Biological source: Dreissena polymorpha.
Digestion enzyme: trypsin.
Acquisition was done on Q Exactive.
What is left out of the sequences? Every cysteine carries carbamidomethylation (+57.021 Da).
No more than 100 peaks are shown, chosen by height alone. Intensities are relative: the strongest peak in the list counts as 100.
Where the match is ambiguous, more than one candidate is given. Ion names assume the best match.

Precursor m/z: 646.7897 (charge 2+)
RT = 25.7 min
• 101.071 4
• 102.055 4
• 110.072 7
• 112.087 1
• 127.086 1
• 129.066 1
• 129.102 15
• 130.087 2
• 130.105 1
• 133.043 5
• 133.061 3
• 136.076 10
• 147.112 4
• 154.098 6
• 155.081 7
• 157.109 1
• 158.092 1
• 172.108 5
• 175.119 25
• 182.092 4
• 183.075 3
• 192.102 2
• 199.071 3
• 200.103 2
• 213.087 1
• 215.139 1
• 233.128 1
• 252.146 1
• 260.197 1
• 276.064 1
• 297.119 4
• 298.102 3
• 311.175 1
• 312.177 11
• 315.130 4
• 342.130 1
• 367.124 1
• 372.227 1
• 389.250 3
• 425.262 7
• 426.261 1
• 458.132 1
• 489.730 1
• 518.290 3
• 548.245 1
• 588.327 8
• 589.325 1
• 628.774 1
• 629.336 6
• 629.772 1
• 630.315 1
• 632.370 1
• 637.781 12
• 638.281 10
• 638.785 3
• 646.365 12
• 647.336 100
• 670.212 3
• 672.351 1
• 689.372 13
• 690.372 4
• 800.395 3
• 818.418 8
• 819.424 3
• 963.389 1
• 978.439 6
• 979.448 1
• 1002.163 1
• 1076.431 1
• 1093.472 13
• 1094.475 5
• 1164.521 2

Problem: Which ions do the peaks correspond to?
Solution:
  101.071 a1
  102.055 imm E
  110.072 imm H
  112.087 imm R-17
  133.043 imm C(cam)
  136.076 imm Y
  157.109 y1-18
  158.092 y1-17
  172.108 a2
  175.119 y1
  182.092 b2-18
  183.075 b2-17
  200.103 b2
  276.064 int DC
  297.119 b3-18
  298.102 b3-17
  312.177 y2
  315.130 b3
  425.262 y3
  426.261 y3 M+1
  458.132 b4-17
  489.730 y7^2
  588.327 y4
  637.781 precursor-18^2
  638.281 precursor-18^2 M+1
  638.785 precursor-18^2 M+2
  672.351 y5-17
  689.372 y5
  690.372 y5 M+1
  800.395 y6-18
  818.418 y6
  819.424 y6 M+1
  963.389 b8-18
  978.439 y7
  979.448 y7 M+1
  1076.431 y8-17
  1093.472 y8
  1094.475 y8 M+1
  1164.521 y9

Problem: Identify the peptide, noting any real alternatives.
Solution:
#1 QADCETYLHR (99%)

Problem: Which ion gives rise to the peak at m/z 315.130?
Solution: The ion b3 accounts for m/z 315.130: the first 3 residues (QAD), charge 1+.

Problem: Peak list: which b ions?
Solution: b2 and b3.

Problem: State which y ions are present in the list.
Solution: y1, y2, y3, y4, y5, y6, y7, y8 and y9.